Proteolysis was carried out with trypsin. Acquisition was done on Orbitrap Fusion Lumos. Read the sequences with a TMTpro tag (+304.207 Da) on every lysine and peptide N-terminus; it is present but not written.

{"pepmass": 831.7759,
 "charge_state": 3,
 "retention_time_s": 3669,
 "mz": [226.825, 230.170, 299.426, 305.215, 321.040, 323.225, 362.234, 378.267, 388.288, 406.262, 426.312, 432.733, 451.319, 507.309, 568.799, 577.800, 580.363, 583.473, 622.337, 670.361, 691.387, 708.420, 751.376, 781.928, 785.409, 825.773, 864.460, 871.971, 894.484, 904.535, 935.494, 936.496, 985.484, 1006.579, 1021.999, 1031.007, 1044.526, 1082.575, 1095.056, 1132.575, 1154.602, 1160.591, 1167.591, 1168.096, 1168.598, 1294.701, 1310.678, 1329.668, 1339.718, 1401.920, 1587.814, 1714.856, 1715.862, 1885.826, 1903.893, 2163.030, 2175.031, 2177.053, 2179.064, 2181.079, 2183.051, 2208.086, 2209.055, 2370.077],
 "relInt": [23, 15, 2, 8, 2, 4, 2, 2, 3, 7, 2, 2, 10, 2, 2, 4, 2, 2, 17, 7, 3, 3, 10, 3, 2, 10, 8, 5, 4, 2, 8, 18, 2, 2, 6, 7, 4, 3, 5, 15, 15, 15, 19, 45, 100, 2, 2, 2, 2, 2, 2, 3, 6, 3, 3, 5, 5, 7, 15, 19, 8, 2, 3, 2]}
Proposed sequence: TTDELAFTRPYGEQEK
Match probability: 0.99
Mods: only the fixed ones
Formula: C98[13C]14H175N23[15N]4O36
Error: +0.6 ppm
Explained intensity: 31%
Residues whose order the peaks leave open: T8-R9, P10-Y11, G12-E13
Matched peaks:
m/z 305.215: cleaved tag
m/z 378.267: a1+
m/z 406.262: b1+
m/z 451.319: y1+
m/z 507.309: b2+
m/z 568.799: y7-H2O++
m/z 577.800: y7++
m/z 580.363: y2+
m/z 622.337: b3+
m/z 670.361: b9++
m/z 691.387: y3-NH3+
m/z 708.420: y3+
m/z 751.376: b4+
m/z 825.773: parent-H2O+++
m/z 864.460: b5+
m/z 871.971: y12++
m/z 894.484: y5+
m/z 935.494: b6+
m/z 936.496: y13++
m/z 985.484: y14-NH3++
m/z 1021.999: b15++
m/z 1044.526: y15++
m/z 1082.575: b7+
m/z 1154.602: y7+
m/z 1339.718: b9+